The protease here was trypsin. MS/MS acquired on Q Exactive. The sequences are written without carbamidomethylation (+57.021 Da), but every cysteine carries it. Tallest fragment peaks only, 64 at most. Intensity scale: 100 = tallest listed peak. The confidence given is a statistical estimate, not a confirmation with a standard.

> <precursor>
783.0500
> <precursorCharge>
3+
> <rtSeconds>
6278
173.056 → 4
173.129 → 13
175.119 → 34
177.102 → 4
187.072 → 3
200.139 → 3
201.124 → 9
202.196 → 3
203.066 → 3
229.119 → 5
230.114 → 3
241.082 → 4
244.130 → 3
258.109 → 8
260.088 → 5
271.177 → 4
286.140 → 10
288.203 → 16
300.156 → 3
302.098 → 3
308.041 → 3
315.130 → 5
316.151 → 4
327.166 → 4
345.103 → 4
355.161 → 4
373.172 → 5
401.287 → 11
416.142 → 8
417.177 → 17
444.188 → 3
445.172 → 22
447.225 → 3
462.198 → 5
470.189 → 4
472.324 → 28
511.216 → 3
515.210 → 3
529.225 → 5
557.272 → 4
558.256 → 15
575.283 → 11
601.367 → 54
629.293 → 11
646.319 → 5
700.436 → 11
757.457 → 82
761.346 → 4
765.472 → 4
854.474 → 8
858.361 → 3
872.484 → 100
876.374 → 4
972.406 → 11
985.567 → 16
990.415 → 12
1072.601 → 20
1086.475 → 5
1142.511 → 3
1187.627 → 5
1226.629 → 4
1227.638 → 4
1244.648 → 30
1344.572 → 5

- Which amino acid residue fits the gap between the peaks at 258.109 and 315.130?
  The spacing of 57.021 matches glycine (G), whose residue mass is 57.021.

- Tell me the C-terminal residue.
  Arginine, R.

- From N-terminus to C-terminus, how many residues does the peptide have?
  22 amino acid residues.

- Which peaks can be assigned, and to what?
  175.119 is y1 +R, 288.203 is y2 +I, 401.287 is y3 +L, 472.324 is y4 +A, 601.367 is y5 +E, 700.436 is y6 +V, 757.457 is y7 +G, 872.484 is y8 +D, 985.567 is y9 +L, 1072.601 is y10 +S, 1187.627 is y11 +D, 1244.648 is y12 +G, 258.109 is b2 +QE, 315.130 is b3 +G, 462.198 is b4 +F, 575.283 is b5 +L, 646.319 is b6 +A, 761.346 is b7 +D, 876.374 is b8 +D, 990.415 is b9 +N, 271.177 is y2-17, 854.474 is y8-18, 1226.629 is y12-18, 241.082 is b2-17, 444.188 is b4-18, 445.172 is b4-17, 557.272 is b5-18, 558.256 is b5-17, 629.293 is b6-17, 858.361 is b8-18, 972.406 is b9-18, 1086.475 is b10-17, 1142.511 is b11-18, 1344.572 is b13-18, 230.114 is a2, 173.056 is int. GD, 173.129 is int. SL-28, 187.072 is int. EG, 201.124 is int. SL, 203.066 is int. DS, 229.119 is int. LD, 260.088 is int. GDS, 286.140 is int. LGD, 300.156 is int. LAD, 302.098 is int. ADD, 316.151 is int. DSL, 345.103 is int. DDN, 373.172 is int. LGDS, 416.142 is int. ADDN, 447.225 is int. EGFL, 1227.638 is y12-18 13C

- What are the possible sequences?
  {"QEGFLADDNLGDSLDGVEALIR": "99%"}

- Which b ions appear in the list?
  b2, b3, b4, b5, b6, b7, b8 and b9.

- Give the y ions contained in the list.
  y1, y2, y3, y4, y5, y6, y7, y8, y9, y10, y11 and y12.

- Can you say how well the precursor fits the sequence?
  m/z calculated: 783.0519. Resulting error: -2.5 ppm.

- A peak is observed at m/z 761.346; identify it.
  The signal at m/z 761.346 is annotated b7: the first 7 residues (QEGFLAD), charge 1+.